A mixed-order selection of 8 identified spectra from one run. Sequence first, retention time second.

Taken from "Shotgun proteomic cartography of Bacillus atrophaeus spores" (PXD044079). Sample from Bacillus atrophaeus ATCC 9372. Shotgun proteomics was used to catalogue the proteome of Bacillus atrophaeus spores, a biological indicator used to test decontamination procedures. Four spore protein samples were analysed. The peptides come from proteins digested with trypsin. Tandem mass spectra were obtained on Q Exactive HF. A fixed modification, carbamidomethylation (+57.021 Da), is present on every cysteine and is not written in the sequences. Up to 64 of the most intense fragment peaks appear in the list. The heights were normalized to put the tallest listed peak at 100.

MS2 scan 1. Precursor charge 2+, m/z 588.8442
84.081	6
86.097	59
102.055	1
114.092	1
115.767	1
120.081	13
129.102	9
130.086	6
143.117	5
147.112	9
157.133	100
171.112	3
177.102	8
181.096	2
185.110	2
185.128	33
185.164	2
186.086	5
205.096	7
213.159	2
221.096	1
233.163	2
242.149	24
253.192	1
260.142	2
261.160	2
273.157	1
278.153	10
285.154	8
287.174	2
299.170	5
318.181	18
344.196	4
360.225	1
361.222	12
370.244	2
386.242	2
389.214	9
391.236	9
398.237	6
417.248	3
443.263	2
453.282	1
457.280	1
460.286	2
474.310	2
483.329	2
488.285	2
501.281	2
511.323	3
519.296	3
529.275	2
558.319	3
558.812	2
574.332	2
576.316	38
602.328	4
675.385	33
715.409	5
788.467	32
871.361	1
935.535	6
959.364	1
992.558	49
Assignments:
- 147.112: y1
- 278.153: y2
- 391.236: y3
- 519.296: y4
- 576.316: y5
- 675.385: y6
- 788.467: y7
- 935.535: y8
- 992.558: y9
- 185.128: b2
- 242.149: b3
- 389.214: b4
- 129.102: y1-H2O
- 130.086: y1-NH3
- 260.142: y2-H2O
- 501.281: y4-H2O
- 157.133: a2
- 361.222: a4
- 143.117: IG-CO internal
- 171.112: IG internal
- 177.102: GF-CO internal
- 185.164: LV-CO internal
- 186.086: GQ internal
- 205.096: GF internal
- 213.159: LV internal
- 233.163: FL-CO internal
- 261.160: FL internal
- 285.154: VGQ internal
- 299.170: GQI internal
- 318.181: IGF internal
- 360.225: FLV internal
- 398.237: LVGQ internal
- 417.248: GFLV internal
- 84.081: immonium K-NH3
- 86.097: immonium L/I
- 120.081: immonium F
Sequence: AIGFLVGQIMK (secure, 99%)
Eluted at 109.1 min

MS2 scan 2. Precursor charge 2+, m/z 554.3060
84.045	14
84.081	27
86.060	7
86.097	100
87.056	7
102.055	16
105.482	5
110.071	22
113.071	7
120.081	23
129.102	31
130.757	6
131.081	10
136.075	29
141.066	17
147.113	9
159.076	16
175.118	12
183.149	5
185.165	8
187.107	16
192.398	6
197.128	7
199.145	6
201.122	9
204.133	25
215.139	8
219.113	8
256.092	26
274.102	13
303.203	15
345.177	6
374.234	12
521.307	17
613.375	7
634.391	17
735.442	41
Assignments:
- 147.113: y1
- 204.133: y2
- 303.203: y3
- 521.307: y5
- 634.391: y6
- 735.442: y7
- 159.076: b2
- 274.102: b3
- 129.102: y1-H2O
- 187.107: y2-NH3
- 141.066: b2-H2O
- 256.092: b3-H2O
- 131.081: a2
- 197.128: TL-H2O internal
- 201.122: VT internal
- 215.139: TL internal
- 219.113: FA internal
- 84.081: immonium K-NH3
- 86.097: immonium L/I
- 120.081: immonium F
Sequence: GTDVTLFAVGK (secure, 99%)
Eluted at 86.5 min

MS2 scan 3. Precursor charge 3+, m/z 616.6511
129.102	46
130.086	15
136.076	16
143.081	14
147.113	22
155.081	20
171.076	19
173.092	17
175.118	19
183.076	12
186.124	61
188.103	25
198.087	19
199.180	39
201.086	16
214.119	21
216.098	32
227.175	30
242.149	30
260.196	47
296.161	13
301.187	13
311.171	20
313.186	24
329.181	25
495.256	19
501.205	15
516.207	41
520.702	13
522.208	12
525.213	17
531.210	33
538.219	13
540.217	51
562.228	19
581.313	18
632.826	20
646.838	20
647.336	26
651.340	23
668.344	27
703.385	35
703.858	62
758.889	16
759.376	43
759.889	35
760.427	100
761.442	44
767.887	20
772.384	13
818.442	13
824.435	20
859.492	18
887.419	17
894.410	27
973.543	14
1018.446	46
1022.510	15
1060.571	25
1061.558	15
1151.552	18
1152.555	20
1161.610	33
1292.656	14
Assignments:
- 147.113: y1
- 260.196: y2
- 651.340: y5
- 894.410: y7
- 1022.510: y8
- 1151.552: y9
- 632.826: y10^2
- 668.344: y11^2
- 703.858: y12^2
- 767.887: y13^2
- 824.435: y14^2
- 201.086: b2
- 129.102: y1-H2O
- 130.086: y1-NH3
- 758.889: y13-H2O^2
- 759.376: y13-NH3^2
- 183.076: b2-H2O
- 296.161: b3-H2O
- 495.256: b5-H2O
- 173.092: a2
- 313.186: ALQ internal
- 1152.555: y9 iso1
Sequence: EALQAAIEKNEFEDIK (secure, 99%)
Another precursor seems to contribute: NTILIMTSNVGASELKR (3+, m/z 616.34): y1 175.118, b2 216.098, b3 329.181, y7 760.427, y8 859.492, y9 973.543, y10 1060.571, y12 1292.656
Eluted at 82.4 min

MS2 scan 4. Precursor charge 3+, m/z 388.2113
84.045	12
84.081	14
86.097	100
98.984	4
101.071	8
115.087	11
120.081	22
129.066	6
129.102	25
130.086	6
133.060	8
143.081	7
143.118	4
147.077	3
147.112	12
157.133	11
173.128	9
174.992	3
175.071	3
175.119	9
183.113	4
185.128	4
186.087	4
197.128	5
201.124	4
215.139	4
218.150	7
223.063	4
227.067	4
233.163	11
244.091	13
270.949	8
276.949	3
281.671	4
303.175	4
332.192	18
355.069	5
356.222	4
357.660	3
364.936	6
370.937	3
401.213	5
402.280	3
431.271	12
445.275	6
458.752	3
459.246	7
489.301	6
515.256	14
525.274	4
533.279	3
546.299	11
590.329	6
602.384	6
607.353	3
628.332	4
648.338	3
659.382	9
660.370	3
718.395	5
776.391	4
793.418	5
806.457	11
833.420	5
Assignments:
- 147.112: y1
- 431.271: y3
- 546.299: y4
- 659.382: y5
- 806.457: y6
- 525.274: y8^2
- 129.102: y1-H2O
- 130.086: y1-NH3
- 458.752: y7-H2O^2
- 459.246: y7-NH3^2
- 201.124: a2
- 84.045: immonium Q-NH3
- 84.081: immonium K-NH3
- 86.097: immonium L/I
- 101.071: immonium Q
- 120.081: immonium F
Sequence: IDQFIDQRK (secure, 99%)
Eluted at 37.8 min

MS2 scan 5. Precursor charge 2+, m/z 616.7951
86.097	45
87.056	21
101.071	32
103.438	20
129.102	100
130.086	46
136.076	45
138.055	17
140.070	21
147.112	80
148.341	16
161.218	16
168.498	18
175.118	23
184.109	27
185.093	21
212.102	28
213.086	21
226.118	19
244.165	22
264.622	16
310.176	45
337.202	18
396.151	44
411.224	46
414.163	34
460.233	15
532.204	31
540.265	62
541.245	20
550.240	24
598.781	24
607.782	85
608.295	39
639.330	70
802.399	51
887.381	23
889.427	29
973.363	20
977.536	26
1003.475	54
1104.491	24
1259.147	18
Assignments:
- 147.112: y1
- 310.176: y2
- 411.224: y3
- 540.265: y4
- 639.330: y5
- 802.399: y6
- 889.427: y7
- 1003.475: y8
- 129.102: y1-H2O
- 130.086: y1-NH3
- 212.102: b2-H2O
- 213.086: b2-NH3
- 414.163: b4-NH3
- 101.071: a1
- 607.782: precursor-H2O^2
- 87.056: immonium N
- 136.076: immonium Y
Sequence: QTNSYVETYK (secure, 99%)
Eluted at 39.6 min

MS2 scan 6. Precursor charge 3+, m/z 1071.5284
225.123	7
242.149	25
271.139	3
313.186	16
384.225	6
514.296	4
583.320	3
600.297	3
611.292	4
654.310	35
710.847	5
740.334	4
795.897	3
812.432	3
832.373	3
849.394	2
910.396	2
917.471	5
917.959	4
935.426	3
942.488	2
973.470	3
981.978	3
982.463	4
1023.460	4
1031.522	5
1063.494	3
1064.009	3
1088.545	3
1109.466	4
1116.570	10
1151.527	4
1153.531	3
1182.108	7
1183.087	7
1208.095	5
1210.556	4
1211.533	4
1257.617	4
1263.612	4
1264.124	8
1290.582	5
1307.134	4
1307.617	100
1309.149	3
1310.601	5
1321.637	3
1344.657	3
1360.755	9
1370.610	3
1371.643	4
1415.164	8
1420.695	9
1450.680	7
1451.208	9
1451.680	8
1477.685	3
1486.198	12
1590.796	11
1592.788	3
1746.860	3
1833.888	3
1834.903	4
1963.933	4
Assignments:
- 611.292: y4
- 740.334: y5
- 982.463: y7
- 1153.531: y10
- 1210.556: y11
- 1307.617: y12
- 654.310: y12^2
- 1420.695: y13
- 710.847: y13^2
- 1590.796: y15
- 795.897: y15^2
- 1746.860: y17
- 1833.888: y18
- 917.471: y18^2
- 981.978: y19^2
- 1031.522: y20^2
- 1116.570: y22^2
- 1182.108: y23^2
- 1263.612: y24^2
- 1307.134: y25^2
- 1371.643: y26^2
- 1415.164: y27^2
- 1450.680: y28^2
- 1486.198: y29^2
- 242.149: b2
- 313.186: b3
- 384.225: b4
- 600.297: b6
- 1151.527: b11
- 1290.582: y12-NH3
- 973.470: y19-NH3^2
- 1477.685: y29-NH3^2
- 225.123: b2-NH3
- 832.373: b8-H2O
- 271.139: QAA internal
- 1264.124: y24^2 iso1
- 1834.903: y18 iso1
Sequence: IQAASESYMGLVESGVGLIPGGGGNKELYCR (secure, 99%)
Eluted at 111.2 min

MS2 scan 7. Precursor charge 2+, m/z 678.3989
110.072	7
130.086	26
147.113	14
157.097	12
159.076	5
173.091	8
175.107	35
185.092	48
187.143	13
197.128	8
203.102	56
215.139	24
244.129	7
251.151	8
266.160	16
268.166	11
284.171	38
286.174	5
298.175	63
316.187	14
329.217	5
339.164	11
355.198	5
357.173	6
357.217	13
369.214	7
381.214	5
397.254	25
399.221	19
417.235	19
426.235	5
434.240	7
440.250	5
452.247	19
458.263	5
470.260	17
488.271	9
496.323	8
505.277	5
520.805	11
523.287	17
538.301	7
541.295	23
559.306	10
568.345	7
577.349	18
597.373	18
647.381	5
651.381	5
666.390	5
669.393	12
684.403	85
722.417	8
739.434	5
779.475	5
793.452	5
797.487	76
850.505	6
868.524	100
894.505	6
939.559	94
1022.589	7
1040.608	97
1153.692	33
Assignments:
- 147.113: y1
- 284.171: y2
- 397.254: y3
- 496.323: y4
- 597.373: y5
- 684.403: y6
- 797.487: y7
- 868.524: y8
- 939.559: y9
- 1040.608: y10
- 520.805: y10^2
- 1153.692: y11
- 577.349: y11^2
- 203.102: b2
- 316.187: b3
- 417.235: b4
- 488.271: b5
- 559.306: b6
- 130.086: y1-NH3
- 266.160: y2-H2O
- 666.390: y6-H2O
- 779.475: y7-H2O
- 1022.589: y10-H2O
- 568.345: y11-H2O^2
- 185.092: b2-H2O
- 298.175: b3-H2O
- 399.221: b4-H2O
- 470.260: b5-H2O
- 541.295: b6-H2O
- 175.107: a2
- 669.393: precursor-H2O^2
- 173.091: TA internal
- 187.143: TL-CO internal
- 197.128: TL-H2O internal
- 215.139: TL internal
- 244.129: TAA internal
- 251.151: LH internal
- 268.166: LTA-H2O internal
- 286.174: LTA internal
- 110.072: immonium H
Sequence: TTLTAAISTVLHK (secure, 99%)
Eluted at 93.6 min

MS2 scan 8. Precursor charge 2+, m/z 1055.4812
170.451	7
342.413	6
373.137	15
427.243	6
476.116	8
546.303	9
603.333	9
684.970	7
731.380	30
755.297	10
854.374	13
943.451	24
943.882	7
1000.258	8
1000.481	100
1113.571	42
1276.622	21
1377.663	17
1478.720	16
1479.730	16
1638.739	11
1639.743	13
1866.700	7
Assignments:
- 546.303: y4
- 603.333: y5
- 731.380: y7
- 943.451: y9
- 1000.481: y10
- 1113.571: y11
- 1276.622: y12
- 1377.663: y13
- 1478.720: y14
- 1638.739: y15
- 1479.730: y14 iso1
- 1639.743: y15 iso1
Sequence: VDGEACTTYIGPDGAGHYVK (secure, 99%)
Eluted at 62.3 min